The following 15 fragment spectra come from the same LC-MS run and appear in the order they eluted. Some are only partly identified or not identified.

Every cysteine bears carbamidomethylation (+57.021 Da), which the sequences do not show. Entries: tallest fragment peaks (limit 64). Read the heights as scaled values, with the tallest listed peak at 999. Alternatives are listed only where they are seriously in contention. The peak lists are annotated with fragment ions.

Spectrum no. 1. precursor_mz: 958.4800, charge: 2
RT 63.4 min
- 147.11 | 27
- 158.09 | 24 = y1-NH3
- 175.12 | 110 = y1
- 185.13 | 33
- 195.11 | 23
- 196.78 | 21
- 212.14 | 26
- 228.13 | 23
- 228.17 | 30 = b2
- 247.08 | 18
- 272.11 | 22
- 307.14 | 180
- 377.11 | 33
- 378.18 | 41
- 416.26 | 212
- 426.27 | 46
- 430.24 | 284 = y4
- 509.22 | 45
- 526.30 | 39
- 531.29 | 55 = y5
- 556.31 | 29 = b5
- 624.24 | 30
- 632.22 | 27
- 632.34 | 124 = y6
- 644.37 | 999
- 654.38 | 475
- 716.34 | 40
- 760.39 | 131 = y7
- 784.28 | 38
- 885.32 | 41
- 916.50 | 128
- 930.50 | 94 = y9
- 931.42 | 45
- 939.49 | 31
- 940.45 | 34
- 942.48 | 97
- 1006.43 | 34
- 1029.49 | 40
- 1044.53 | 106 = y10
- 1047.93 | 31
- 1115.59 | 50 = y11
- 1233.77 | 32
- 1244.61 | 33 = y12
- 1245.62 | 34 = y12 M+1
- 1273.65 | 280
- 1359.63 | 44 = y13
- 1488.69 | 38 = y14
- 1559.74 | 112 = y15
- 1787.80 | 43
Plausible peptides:
#1 KVQAEDEANGLQTTPASR isolated at M+1 - probable, 90%
Explained intensity: 29%
Precursor neutral mass: 1914.945 Da (M+1 peak)
Residues whose order the peaks leave open: K1-V2, G10-L11, P15-S17

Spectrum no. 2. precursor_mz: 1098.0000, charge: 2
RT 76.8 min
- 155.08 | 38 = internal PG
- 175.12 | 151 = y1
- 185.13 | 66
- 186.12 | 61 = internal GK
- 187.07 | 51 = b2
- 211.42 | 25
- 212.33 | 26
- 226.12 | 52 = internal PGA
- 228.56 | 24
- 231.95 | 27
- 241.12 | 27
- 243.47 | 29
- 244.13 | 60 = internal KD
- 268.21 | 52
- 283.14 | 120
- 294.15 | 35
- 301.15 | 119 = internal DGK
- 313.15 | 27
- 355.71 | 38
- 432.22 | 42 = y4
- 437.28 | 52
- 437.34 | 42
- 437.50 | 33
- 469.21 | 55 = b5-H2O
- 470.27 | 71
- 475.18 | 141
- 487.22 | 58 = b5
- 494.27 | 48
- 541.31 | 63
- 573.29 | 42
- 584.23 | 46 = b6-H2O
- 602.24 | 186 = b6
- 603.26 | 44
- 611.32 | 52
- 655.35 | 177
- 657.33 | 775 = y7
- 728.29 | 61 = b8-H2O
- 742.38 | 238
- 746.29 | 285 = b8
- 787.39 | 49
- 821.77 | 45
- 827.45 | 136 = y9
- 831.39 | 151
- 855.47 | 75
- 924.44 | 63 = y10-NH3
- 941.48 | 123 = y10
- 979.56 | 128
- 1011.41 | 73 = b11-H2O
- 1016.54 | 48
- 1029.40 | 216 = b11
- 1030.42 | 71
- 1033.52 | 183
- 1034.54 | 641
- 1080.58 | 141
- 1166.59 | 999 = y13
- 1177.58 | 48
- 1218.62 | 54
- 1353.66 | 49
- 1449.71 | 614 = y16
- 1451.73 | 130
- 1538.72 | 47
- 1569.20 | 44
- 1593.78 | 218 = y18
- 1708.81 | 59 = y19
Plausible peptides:
#1 GEDGKDGSPGEPGANGLPGAAGER - probable, 90%
Mass error: -1.5 ppm
Explained intensity: 57%
Precursor neutral mass: 2193.985 Da
Residues whose order the peaks leave open: G1-E2, D3-K5, G7-S8, P9-E11, P12-A14, G16-L17, P18-A20, A21-E23

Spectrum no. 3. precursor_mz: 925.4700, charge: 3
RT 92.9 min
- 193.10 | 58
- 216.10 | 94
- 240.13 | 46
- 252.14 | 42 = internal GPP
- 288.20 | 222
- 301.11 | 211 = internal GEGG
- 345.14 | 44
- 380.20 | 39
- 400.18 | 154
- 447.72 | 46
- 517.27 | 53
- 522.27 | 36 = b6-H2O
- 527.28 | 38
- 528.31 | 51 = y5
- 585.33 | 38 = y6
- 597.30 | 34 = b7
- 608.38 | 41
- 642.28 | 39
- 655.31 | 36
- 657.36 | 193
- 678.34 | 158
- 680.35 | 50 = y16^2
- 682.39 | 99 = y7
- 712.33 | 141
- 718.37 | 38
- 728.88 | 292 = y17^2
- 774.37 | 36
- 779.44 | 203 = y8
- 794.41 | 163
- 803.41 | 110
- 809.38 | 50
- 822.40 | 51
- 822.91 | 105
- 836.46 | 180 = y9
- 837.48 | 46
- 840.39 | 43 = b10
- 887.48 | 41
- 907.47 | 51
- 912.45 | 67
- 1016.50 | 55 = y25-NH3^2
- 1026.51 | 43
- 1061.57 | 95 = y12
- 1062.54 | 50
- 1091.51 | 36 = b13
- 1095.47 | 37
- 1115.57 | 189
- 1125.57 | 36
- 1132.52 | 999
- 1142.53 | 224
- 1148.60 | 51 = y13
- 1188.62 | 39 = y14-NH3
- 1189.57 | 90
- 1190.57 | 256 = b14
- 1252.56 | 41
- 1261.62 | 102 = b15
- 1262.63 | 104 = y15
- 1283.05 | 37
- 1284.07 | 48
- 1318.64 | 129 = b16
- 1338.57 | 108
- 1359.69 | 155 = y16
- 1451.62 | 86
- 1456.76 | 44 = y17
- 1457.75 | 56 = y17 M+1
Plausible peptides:
#1 GAPGEKGEGGPPGVAGPPGGSGPAGPPGPQGVK - probable, 90%
Mass error: +3.5 ppm
Explained intensity: 37%
Precursor neutral mass: 2773.388 Da
Residues whose order the peaks leave open: G1-G7, E8-G10, P11-G13, G22-A24, P29-K33

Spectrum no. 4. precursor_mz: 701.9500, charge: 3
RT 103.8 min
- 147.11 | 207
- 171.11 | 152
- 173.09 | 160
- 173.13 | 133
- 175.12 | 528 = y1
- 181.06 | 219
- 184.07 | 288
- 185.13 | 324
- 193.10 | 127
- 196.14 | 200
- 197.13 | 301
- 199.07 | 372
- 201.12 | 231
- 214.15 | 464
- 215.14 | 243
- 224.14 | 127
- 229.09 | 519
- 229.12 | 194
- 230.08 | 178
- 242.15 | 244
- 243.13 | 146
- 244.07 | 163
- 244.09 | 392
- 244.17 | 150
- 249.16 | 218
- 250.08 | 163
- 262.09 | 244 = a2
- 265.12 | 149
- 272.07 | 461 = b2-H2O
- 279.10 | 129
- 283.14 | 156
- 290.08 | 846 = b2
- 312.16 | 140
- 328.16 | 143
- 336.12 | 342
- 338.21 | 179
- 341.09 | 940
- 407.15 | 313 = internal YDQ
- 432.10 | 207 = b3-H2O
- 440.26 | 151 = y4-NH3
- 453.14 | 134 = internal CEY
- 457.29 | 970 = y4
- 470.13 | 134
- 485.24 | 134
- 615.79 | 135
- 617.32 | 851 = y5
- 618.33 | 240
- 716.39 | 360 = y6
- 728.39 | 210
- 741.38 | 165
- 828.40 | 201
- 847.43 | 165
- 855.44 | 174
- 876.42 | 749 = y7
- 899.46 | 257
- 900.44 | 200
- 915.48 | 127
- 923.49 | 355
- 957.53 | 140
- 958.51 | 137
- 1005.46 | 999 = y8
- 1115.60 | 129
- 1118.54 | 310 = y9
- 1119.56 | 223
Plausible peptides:
#1 ECCEYDQIECVCPGKR isolated at M+1 - probable, 85%
Explained intensity: 39%
Precursor neutral mass: 2102.828 Da (M+1 peak)
Residues whose order the peaks leave open: E1-C2, C3-Q7, P13-K15

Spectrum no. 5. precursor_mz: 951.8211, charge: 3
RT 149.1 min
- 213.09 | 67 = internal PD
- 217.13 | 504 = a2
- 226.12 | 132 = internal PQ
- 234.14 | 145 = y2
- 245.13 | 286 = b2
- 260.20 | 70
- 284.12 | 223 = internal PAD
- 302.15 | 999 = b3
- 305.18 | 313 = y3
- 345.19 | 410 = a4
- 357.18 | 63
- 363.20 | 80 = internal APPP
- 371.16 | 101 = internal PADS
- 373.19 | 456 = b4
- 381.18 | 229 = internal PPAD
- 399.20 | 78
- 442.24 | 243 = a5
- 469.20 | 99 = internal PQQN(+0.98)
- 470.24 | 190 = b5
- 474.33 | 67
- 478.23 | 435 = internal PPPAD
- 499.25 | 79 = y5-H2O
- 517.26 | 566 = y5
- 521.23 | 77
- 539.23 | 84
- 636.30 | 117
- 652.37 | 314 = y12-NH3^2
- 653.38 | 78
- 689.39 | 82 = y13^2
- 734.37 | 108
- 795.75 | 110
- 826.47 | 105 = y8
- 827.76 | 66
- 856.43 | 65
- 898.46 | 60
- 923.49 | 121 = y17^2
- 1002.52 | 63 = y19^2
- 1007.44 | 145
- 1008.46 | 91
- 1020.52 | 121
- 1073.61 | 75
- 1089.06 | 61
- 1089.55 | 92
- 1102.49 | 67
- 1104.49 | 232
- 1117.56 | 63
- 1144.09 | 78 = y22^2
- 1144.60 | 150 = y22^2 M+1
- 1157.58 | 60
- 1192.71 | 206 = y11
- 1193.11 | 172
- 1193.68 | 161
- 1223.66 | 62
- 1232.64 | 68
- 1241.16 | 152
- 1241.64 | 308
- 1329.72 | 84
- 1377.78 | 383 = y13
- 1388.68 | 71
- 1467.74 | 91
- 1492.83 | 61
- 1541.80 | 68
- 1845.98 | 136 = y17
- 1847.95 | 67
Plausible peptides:
#1 PFGAPPPADSAPQQN(+0.98)GQPLRPLVPDASK - secure, 98%
Mass error: -1.5 ppm
Explained intensity: 68%
Precursor neutral mass: 2852.441 Da
Residues whose order the peaks leave open: P1-F2, P7-D9, S10-A11, P12-N15, G16-Q17, P18-R20, P21-V23, P24-D25, S27-K28

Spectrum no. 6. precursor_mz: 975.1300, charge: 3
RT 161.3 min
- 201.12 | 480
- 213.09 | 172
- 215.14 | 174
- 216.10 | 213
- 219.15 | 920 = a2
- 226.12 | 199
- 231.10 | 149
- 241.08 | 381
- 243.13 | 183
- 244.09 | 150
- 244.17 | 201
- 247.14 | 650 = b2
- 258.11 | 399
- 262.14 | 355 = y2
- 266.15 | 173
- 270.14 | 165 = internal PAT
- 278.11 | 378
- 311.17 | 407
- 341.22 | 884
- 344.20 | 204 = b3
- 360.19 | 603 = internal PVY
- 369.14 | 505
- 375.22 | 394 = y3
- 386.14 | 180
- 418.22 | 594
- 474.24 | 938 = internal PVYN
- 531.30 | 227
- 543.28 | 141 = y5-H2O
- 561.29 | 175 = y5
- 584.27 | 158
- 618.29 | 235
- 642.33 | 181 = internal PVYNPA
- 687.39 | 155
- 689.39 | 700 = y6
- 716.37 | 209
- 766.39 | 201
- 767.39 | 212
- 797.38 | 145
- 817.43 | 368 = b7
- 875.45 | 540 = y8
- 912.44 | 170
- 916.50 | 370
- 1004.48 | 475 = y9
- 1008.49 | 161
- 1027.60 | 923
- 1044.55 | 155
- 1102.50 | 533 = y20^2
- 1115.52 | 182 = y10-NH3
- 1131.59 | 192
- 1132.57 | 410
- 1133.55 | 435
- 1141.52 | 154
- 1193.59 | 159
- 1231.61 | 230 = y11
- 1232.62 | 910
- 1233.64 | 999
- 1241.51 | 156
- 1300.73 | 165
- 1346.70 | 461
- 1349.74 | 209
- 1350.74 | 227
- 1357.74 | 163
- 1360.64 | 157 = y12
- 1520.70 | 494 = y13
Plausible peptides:
#1 VFPVYNPATGEQ(+0.98)VCEVQEADKADIDK - favoured, 75%
#2 VFPVYNPATGEQVCEVQEADKADIDK isolated at M+1 - outside chance, 20%
A deamidated peptide is hard to tell from a heavier isotope of the unmodified one.
Precursor neutral mass: 2922.368 Da

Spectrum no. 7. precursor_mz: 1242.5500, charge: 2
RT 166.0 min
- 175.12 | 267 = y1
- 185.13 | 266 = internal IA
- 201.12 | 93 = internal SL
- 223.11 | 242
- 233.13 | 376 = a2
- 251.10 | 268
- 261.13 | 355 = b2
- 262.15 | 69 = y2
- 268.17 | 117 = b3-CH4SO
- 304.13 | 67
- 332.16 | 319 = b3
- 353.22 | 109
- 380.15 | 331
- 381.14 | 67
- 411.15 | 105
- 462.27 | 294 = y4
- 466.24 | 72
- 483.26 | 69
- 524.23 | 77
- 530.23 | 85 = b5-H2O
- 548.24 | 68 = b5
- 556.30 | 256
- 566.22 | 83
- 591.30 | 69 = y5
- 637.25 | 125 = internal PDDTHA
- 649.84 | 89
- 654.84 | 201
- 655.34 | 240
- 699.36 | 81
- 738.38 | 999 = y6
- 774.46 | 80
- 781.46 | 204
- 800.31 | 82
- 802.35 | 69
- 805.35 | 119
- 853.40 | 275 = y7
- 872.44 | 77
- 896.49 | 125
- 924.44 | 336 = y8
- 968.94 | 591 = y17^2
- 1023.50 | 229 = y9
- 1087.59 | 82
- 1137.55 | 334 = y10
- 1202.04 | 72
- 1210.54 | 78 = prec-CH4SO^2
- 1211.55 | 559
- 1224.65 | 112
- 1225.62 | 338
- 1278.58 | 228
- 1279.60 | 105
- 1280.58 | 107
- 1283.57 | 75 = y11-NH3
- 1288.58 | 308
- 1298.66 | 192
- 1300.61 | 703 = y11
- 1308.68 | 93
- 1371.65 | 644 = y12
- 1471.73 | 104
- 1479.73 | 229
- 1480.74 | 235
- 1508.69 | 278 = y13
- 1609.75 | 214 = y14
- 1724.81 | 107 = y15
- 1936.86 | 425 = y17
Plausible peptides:
#1 M(+15.99)IATDPDDTHAYNVADFESLSR - secure, 99%
Mass error: -2.3 ppm
Explained intensity: 57%
Precursor neutral mass: 2483.085 Da
Residues whose order the peaks leave open: M1-I2, T4-D5, P6-D7, S19-L20

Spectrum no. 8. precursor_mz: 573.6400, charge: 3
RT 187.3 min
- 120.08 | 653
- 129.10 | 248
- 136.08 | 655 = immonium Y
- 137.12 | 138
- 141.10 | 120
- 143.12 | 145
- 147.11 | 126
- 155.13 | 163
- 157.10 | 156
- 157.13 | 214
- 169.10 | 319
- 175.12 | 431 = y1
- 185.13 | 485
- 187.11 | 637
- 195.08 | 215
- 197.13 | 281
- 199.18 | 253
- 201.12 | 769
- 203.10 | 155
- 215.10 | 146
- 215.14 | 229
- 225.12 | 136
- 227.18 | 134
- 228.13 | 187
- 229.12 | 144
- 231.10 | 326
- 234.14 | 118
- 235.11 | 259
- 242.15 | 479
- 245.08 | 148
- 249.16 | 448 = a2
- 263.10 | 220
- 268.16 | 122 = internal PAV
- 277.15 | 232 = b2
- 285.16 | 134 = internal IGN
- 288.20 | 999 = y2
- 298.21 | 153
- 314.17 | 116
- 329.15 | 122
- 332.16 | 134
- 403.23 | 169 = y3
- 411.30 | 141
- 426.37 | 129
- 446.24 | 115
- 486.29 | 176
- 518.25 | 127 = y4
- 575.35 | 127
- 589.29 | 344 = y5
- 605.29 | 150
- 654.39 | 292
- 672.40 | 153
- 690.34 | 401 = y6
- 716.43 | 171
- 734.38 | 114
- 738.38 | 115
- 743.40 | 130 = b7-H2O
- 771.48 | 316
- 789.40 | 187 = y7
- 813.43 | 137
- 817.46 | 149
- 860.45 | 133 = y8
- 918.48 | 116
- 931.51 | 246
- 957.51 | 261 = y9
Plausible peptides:
#1 LYIGNLSPAVTADDLR isolated at M+1 - favoured, 70%
#2 LYIGN(+0.98)LSPAVTADDLR - outside chance, 20%
A deamidated peptide is hard to tell from a heavier isotope of the unmodified one.
Precursor neutral mass: 1717.898 Da (M+1 peak)

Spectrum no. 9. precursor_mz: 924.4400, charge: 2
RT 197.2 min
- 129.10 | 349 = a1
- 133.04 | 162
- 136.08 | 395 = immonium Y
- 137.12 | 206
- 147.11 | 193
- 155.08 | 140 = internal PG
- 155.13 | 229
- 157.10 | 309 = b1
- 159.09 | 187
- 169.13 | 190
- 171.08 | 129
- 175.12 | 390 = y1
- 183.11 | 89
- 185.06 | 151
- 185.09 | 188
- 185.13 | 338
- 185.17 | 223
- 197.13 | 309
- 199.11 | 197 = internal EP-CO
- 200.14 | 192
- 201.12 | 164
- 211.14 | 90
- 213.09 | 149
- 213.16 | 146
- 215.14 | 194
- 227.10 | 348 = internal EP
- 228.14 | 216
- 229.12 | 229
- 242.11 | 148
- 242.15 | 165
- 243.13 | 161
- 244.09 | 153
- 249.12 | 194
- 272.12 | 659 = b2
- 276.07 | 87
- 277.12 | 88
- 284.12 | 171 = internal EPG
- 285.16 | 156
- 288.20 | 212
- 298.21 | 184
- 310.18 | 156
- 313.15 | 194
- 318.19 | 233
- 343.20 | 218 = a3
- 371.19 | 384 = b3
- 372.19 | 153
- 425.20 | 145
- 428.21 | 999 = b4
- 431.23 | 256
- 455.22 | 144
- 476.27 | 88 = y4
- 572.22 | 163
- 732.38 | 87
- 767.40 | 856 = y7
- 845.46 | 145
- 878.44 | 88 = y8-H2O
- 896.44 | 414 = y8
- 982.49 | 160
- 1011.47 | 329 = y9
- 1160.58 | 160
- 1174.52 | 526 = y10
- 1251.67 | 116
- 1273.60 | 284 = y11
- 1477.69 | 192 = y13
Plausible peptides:
#1 (+43.01)-IDVGFVYDEPGHAVMR - secure, 99%
Mass error: -1.0 ppm
Explained intensity: 49%
Precursor neutral mass: 1846.865 Da
Residues whose order the peaks leave open: P10-H12, A13-M15

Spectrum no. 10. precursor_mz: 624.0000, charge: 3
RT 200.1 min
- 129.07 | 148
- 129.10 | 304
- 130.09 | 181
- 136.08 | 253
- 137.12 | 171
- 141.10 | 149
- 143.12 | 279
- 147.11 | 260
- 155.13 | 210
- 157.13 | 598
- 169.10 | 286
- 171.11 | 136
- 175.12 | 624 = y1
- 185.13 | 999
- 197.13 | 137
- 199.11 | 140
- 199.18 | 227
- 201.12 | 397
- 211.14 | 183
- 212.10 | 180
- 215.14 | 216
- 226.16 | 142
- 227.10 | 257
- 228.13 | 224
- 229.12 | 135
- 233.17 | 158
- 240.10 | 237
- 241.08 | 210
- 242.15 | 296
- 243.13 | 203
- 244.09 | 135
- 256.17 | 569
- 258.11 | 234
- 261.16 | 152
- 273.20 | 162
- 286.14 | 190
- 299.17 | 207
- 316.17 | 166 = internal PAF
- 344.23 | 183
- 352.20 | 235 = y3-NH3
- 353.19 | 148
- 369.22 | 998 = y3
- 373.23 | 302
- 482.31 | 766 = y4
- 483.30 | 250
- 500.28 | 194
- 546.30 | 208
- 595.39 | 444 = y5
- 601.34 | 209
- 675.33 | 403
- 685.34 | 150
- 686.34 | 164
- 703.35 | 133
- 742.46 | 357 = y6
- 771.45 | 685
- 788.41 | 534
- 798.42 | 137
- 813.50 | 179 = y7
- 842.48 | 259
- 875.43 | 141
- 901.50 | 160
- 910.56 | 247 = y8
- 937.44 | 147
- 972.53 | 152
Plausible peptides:
#1 VDSM(+15.99)PLTEAPAFILPPR - probable, 90%
Mass error: +4.0 ppm
Explained intensity: 23%
Precursor neutral mass: 1868.978 Da
Residues whose order the peaks leave open: V1-A9

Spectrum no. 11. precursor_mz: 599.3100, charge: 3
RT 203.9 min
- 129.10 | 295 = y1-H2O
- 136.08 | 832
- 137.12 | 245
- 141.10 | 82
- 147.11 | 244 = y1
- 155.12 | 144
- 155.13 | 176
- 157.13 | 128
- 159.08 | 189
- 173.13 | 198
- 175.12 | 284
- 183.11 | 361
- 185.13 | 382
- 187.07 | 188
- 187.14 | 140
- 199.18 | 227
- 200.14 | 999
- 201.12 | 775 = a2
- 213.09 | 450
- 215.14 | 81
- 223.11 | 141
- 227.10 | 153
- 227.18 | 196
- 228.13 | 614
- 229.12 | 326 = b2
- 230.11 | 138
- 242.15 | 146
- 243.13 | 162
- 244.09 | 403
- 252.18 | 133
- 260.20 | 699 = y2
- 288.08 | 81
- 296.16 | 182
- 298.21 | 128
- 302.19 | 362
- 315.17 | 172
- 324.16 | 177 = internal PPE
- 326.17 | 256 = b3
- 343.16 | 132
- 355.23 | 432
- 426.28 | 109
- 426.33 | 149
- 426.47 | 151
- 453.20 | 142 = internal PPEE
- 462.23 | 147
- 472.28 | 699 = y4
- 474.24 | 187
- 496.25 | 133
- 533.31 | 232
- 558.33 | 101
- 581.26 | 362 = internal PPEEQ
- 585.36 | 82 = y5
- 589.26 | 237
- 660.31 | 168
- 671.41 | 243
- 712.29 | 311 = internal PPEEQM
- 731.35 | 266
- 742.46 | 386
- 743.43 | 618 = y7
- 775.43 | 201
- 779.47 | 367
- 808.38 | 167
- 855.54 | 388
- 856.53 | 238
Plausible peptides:
#1 N(+0.98)LPPEEQMISALPDIK - uncertain, 50%
#2 NLPPEEQ(+0.98)MISALPDIK - outside chance, 30%
#3 NLPPEEQMISALPDIK isolated at M+1 - outside chance, 10%
Precursor neutral mass: 1794.908 Da

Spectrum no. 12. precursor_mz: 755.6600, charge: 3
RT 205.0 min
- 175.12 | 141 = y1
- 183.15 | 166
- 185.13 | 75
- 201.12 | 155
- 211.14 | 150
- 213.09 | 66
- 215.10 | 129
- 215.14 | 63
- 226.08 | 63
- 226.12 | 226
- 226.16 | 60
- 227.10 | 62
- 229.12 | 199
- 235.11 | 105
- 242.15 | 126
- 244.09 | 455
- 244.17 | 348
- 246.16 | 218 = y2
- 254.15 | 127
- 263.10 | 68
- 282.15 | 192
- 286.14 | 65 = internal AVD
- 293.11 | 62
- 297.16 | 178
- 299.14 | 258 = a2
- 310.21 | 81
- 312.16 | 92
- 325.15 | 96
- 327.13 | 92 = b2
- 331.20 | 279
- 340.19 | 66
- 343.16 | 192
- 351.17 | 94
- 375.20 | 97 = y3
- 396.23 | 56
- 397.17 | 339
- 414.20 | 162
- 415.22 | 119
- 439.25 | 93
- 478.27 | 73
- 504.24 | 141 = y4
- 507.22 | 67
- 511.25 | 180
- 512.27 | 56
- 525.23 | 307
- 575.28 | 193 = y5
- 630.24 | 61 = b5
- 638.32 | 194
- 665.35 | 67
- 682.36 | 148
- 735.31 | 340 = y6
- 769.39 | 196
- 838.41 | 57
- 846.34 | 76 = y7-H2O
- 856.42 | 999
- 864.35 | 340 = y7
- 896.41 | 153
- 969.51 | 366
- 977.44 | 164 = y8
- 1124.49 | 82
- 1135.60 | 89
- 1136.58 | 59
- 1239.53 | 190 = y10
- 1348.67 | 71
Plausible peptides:
#1 YYSSEPQ(+0.98)AVDFLECAEEAR - favoured, 70%
#2 YYSSEPQAVDFLECAEEAR isolated at M+1 - outside chance, 25%
A deamidated peptide is hard to tell from a heavier isotope of the unmodified one.
Precursor neutral mass: 2263.958 Da

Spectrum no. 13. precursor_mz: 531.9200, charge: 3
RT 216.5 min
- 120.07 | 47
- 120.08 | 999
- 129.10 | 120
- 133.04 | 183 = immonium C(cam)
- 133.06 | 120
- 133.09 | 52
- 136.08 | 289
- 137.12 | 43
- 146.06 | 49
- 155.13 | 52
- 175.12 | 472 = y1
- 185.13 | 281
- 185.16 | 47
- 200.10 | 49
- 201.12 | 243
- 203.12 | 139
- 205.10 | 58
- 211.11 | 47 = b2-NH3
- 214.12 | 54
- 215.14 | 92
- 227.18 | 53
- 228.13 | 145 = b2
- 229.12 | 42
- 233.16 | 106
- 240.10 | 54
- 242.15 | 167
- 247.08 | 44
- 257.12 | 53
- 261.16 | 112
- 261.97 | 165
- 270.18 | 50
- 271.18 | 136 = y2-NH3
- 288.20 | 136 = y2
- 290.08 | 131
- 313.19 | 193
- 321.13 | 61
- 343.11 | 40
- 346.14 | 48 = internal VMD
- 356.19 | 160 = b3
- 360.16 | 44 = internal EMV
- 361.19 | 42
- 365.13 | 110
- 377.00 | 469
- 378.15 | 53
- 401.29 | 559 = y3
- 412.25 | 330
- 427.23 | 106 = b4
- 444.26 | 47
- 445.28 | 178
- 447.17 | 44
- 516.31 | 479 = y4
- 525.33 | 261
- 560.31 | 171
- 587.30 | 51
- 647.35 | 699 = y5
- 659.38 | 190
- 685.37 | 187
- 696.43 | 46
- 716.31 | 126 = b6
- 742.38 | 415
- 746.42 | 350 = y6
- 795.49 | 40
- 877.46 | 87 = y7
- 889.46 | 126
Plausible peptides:
#1 VQQACEMVMDILR isolated at M+1 - probable, 90%
Explained intensity: 36%
Precursor neutral mass: 1592.738 Da (M+1 peak)
Residues whose order the peaks leave open: V1-Q2, C5-E6

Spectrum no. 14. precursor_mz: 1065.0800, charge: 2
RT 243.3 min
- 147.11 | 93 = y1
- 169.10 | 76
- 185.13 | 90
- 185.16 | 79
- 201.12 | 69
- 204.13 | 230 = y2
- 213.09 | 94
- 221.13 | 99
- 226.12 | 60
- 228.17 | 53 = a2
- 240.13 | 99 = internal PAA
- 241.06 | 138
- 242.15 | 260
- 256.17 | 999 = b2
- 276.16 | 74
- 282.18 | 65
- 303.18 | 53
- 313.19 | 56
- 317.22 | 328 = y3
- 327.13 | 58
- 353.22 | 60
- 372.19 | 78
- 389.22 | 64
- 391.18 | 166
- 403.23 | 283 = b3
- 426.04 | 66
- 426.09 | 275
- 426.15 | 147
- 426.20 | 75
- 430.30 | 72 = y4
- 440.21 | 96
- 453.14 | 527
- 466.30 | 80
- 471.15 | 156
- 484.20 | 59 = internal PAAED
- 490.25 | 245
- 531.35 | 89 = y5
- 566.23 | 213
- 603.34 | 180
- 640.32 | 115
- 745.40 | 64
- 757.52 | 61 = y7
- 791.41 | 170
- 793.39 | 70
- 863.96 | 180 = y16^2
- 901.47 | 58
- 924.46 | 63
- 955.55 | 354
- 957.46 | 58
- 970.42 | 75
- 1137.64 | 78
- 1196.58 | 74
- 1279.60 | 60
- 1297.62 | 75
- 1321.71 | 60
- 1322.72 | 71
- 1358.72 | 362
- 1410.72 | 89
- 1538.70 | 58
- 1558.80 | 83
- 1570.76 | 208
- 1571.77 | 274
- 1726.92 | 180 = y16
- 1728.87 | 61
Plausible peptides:
#1 (+43.01)-VIFPAAEDKDQDLITIIGK - secure, 99%
Mass error: +1.8 ppm
Explained intensity: 30%
Precursor neutral mass: 2128.145 Da
Residues whose order the peaks leave open: V1-I2, P4-D12

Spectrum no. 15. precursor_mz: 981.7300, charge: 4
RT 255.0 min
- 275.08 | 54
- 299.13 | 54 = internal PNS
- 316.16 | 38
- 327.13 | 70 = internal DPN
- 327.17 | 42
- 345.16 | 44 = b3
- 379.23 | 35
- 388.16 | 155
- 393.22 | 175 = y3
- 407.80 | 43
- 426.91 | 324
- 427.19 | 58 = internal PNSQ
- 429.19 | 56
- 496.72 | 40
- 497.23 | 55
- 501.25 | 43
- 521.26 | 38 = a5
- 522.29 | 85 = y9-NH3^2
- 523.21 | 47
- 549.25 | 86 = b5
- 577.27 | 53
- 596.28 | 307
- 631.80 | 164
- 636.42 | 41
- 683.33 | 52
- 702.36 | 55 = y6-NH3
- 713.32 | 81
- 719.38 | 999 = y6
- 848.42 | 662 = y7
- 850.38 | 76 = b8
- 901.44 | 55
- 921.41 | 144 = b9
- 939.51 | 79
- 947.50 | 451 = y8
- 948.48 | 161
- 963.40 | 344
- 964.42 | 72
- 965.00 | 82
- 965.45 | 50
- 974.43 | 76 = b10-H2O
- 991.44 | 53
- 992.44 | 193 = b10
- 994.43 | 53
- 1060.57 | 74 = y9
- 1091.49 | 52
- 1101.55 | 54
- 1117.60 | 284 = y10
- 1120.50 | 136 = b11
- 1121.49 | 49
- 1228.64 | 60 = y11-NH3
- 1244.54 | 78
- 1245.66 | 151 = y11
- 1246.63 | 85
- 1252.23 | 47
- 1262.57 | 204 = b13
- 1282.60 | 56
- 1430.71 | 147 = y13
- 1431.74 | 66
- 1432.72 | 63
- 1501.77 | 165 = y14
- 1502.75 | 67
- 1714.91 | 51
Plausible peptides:
#1 ALCGFTEAAAQAAYLVGVSDPNSQAGQQGLVEPTQFAR isolated at M+1 - uncertain, 40%
#2 ALCGFTEAAAQAAYLVGVSDPNSQAGQ(+0.98)QGLVEPTQFAR - outside chance, 20%
#3 ALCGFTEAAAQAAYLVGVSDPN(+0.98)SQAGQQGLVEPTQFAR - outside chance, 15%
#4 ALCGFTEAAAQAAYLVGVSDPNSQ(+0.98)AGQQGLVEPTQFAR - outside chance, 10%
Precursor neutral mass: 3922.891 Da (M+1 peak)

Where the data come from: Sampled organism(s): Homo sapiens. Sample details: material: eutopic endometrial stromal cells; method: SILAC spike-in standard, Q Exactive LC-MS/MS. The digest was prepared with trypsin. Fragmentation used: HCD.